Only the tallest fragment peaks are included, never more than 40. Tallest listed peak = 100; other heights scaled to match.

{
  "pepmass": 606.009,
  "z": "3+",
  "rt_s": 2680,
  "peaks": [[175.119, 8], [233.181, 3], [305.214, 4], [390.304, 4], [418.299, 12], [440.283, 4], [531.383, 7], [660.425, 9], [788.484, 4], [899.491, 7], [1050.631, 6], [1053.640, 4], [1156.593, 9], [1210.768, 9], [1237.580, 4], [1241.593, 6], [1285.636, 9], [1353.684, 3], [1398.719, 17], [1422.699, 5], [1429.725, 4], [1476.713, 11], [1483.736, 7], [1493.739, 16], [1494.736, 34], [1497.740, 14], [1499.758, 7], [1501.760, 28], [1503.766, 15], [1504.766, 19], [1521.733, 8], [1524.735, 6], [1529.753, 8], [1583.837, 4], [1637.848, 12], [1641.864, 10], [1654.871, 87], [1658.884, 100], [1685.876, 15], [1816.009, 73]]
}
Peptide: [+304.2071]-LIEQPELAS[+79.9663]K[+304.2071]
Match confidence: 45%
Close rivals: n/a
Precursor neutral mass: 1815.005 Da
Interpreted peaks:
mz,ion
1156.59,y7+
1285.64,y8+
1398.72,y9+
418.30,b1+
531.38,b2+
660.43,b3+
788.48,b4+
390.30,a1+
1816.01,p+
305.21,whole tag

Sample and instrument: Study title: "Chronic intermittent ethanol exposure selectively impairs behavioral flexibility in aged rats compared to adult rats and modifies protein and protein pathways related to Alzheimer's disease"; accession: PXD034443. Taxonomy: Rattus norvegicus. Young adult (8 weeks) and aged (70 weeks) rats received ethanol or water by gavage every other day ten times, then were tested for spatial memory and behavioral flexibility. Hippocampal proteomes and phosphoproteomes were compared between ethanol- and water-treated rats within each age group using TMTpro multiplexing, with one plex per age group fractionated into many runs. Conditions of this sample: material: hippocampus; time: aged (70 weeks old at start); tmt mix: ethanol gavage and water gavage rats; fraction: 4. The digestion used trypsin. Source instrument: Q Exactive HF.